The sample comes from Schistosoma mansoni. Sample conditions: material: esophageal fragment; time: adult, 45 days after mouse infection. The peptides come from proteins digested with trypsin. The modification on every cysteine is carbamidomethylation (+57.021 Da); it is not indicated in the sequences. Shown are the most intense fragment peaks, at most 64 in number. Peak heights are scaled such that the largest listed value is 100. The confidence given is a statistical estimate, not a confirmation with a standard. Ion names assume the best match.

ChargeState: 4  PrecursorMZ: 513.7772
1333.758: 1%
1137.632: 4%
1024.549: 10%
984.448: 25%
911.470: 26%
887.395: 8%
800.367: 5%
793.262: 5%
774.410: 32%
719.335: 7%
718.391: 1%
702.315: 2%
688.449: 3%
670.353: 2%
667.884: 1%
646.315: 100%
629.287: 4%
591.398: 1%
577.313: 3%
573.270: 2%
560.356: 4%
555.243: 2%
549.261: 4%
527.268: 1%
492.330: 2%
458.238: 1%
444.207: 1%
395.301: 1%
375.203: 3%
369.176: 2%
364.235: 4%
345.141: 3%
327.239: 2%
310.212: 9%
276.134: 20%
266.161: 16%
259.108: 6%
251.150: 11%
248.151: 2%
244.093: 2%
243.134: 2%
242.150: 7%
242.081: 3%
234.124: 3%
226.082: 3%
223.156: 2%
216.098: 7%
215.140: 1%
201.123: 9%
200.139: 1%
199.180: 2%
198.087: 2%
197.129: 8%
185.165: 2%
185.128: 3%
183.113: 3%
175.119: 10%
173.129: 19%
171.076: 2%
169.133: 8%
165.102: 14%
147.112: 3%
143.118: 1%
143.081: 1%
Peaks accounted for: y1 +R (175.119); y5 (549.261); y6 +P (646.315); y7 +K (774.410); y8 +H (911.470); y9 +L (1024.549); y10 +L (1137.632); y12 +PV (1333.758); b2 +FQ (276.134); b3 +V (375.203); b6 +TNE (719.335); y6-NH3 (629.287); b2-NH3 (259.108); b4-H2O (458.238); b5-NH3 (573.270); b6-NH3 (702.315); int PV-CO (169.133); int VT-CO (173.129); int VT-H2O (183.113); int PV (197.129); int TN-H2O (198.087); int VT (201.123); int TN (216.098); int LH-CO (223.156); int NE-H2O (226.082); int NE (244.093); int LH (251.150); int HK (266.161); int PVL (310.212); int TNE (345.141); int LLH (364.235); int VTNE (444.207); int LLHK (492.330); int PVLLH (560.356); int PVLLHK (688.449)
First choice: FQVTNEPVLLHKPGSTER (confidence 0.99)
Theoretical neutral mass: 2051.0800 Da; Error: -0.1 ppm; Share of listed intensity explained: 77%; Bond coverage: 10 of 17; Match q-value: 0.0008; From protein: Multifunctional fusion protein (A0A3Q0KGZ5); Neutral mass: 2051.080 Da; Stretches of unproven order: F1-Q2, T4-E6, P7-V8, G14-E17